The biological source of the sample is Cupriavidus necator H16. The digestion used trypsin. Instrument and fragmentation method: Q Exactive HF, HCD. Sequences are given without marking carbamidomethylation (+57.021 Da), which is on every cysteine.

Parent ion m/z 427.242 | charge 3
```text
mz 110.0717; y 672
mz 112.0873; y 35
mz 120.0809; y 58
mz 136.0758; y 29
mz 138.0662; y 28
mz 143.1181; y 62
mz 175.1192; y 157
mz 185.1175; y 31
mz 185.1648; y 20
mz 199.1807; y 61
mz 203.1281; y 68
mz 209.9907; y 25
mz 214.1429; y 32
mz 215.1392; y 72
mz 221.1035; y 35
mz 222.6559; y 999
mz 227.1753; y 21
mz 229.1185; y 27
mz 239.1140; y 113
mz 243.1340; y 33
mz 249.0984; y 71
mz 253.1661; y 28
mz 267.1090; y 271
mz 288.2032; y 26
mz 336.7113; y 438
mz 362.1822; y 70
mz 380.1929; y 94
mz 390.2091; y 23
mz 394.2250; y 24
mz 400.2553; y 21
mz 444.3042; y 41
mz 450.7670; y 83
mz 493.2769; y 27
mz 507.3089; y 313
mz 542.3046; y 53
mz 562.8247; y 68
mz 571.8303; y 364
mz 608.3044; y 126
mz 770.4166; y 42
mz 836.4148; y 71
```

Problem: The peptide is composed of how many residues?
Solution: Length: 10 residues.

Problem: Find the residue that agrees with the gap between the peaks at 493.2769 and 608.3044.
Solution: A difference of 115.0275 is observed; it matches aspartate (D), residue mass 115.0269.

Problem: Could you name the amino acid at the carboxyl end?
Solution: Arginine (R)

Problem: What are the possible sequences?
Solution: HEIIDLDLRR, 0.99

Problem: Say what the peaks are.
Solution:
| m/z | ion |
|---|---|
| 110.0717 | H immonium |
| 112.0873 | R-17 immonium |
| 175.1192 | y1 |
| 199.1807 | int. II-28 |
| 214.1429 | y3-17(2+) |
| 215.1392 | int. EI-28 |
| 222.6559 | y3(2+) |
| 227.1753 | int. II |
| 229.1185 | int. ID |
| 239.1140 | a2 |
| 243.1340 | int. EI |
| 249.0984 | b2-18 |
| 267.1090 | b2 |
| 336.7113 | y5(2+) |
| 362.1822 | b3-18 |
| 380.1929 | b3 |
| 394.2250 | y6(2+) |
| 444.3042 | y3 |
| 450.7670 | y7(2+) |
| 493.2769 | b4 |
| 507.3089 | y8(2+) |
| 542.3046 | y4-17 |
| 562.8247 | y9-18(2+) |
| 571.8303 | y9(2+) |
| 608.3044 | b5 |
| 770.4166 | y6-17 |
| 836.4148 | b7 |

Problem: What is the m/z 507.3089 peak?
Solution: For m/z 507.3089, the assignment is y8(2+): the last 8 residues (IIDLDLRR), charge 2+.

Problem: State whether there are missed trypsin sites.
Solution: The missed-cleavage count is 1, with no cut after R9.